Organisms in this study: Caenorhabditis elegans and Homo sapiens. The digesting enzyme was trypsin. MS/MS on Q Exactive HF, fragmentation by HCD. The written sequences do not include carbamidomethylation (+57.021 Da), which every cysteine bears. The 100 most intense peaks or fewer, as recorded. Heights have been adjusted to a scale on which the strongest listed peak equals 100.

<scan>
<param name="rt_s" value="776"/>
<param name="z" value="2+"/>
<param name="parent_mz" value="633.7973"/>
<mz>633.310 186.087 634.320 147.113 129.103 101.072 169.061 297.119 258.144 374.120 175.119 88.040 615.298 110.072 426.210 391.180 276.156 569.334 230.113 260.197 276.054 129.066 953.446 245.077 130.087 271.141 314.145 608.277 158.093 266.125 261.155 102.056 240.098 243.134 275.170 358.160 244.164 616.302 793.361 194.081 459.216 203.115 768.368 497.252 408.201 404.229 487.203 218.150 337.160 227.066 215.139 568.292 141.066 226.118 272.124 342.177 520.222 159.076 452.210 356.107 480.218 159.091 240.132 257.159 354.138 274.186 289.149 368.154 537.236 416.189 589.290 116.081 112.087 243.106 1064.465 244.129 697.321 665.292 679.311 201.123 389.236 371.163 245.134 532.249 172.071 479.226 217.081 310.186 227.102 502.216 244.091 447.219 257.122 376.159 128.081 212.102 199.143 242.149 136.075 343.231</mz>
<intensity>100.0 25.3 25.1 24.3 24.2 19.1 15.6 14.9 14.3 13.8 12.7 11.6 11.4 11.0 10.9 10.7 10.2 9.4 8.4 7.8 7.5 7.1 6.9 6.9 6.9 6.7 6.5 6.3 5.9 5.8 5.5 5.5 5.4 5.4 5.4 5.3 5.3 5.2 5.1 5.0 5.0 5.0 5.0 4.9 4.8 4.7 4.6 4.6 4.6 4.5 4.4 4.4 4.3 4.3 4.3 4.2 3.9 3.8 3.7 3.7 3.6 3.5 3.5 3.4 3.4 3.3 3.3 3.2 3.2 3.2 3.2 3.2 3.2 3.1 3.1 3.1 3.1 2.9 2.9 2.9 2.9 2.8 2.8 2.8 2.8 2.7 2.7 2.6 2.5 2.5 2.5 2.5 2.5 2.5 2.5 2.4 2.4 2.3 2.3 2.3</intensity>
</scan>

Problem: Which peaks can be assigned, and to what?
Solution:
imm Q 101.07
imm E 102.06
imm H 110.07
a2 158.09
b2-NH3 169.06
b2 186.09
GQA internal 257.12
y3-H2O 271.14
y3-NH3 272.12
y3 289.15
b3-NH3 297.12
b3 314.15
AHQ internal 337.16
b4-NH3 354.14
b4 371.16
y4-H2O 408.20
y4 426.21
y5-NH3 480.22
y5 497.25
y11-H2O²⁺ 532.25
y6 568.29
y7-H2O 679.31
y7 697.32
y8 768.37
y10 953.45
y11-NH3 1064.47

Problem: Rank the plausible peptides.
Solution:
1. GQQGQAEAAHQAA | 0.99

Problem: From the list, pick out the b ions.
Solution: b2, b3 and b4.

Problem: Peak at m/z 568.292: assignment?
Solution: The peak at m/z 568.292 belongs to y6, i.e. the last 6 residues (AAHQAA), charge 1+.

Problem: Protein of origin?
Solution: SXP/RAL-2 family protein Ani s 5-like cation-binding domain-containing protein (srlf-1, Q17698, Caenorhabditis elegans), residues 85 to 97.